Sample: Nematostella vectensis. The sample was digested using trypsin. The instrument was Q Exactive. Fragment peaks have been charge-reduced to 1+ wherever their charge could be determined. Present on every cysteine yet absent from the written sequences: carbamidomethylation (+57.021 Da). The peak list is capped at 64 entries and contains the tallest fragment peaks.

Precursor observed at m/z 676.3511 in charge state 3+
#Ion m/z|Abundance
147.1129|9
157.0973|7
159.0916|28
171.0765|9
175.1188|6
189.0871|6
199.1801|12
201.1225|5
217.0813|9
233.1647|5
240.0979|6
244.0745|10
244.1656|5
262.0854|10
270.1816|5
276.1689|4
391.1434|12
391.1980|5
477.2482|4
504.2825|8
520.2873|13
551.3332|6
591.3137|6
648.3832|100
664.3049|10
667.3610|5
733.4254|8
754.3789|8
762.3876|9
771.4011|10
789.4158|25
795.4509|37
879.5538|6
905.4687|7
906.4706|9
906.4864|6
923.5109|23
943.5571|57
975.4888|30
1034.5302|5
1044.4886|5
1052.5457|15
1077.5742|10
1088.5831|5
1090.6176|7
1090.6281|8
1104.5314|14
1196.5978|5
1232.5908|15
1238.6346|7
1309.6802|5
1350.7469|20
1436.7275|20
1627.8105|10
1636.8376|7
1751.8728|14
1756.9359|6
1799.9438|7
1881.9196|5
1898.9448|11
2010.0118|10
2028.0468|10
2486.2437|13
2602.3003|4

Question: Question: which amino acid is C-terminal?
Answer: Lysine (K)

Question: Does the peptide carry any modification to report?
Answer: No modifications to list.

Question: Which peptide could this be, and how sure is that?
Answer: KFDISPTWEQFPTFRK
Reliability: 99%
Lower-ranked matches: nothing close

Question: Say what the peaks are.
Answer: 147.1129 y1; 159.0916 imm W; 201.1225 internal IS; 276.1689 b2; 391.1980 b3; 504.2825 b4; 551.3332 y4; 591.3137 b5; 648.3832 y5; 762.3876 y12(2+); 771.4011 b7-H2O; 789.4158 b7; 795.4509 y6; 906.4864 y7-NH3; 923.5109 y7; 975.4888 b8; 1034.5302 y8-H2O; 1052.5457 y8; 1104.5314 b9; 1232.5908 b10; 1238.6346 y9; 1436.7275 y11; 1636.8376 y13; 1751.8728 y14; 1881.9196 y15-NH3; 1898.9448 y15